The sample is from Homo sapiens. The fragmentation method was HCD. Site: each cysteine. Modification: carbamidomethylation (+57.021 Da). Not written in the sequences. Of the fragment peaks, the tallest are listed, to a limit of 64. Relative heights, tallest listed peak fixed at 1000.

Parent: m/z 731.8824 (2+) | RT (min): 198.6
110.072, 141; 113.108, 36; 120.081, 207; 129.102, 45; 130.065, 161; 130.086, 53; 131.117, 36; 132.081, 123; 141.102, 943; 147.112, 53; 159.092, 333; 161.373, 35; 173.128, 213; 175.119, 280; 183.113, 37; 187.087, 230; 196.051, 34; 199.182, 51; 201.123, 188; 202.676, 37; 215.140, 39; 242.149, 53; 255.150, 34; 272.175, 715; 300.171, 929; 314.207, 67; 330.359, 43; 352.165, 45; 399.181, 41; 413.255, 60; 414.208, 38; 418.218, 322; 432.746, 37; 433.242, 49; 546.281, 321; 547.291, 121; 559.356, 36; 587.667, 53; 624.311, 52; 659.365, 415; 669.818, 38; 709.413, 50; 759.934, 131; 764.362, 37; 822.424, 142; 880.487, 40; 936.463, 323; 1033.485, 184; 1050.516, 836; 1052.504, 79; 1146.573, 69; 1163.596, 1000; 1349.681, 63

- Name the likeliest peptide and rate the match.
  IWLNNYLQGWR (99%)

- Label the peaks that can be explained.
  159.092 is Imm-W; 175.119 is y1; 242.149 is int LQ; 272.175 is a2; 300.171 is b2; 413.255 is b3; 418.218 is y3; 546.281 is y4; 624.311 is b5-NH3; 659.365 is y5; 822.424 is y6; 936.463 is y7; 1033.485 is y8-NH3; 1050.516 is y8; 1146.573 is y9-NH3; 1163.596 is y9; 1349.681 is y10

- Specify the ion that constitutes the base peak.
  The signal at m/z 1163.596 is annotated y9: the last 9 residues (LNNYLQGWR), charge 1+.

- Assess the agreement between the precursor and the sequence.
  From the calculated m/z, 731.8831, an error of -1.0 ppm follows.

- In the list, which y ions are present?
  y1, y3, y4, y5, y6, y7, y8, y9 and y10.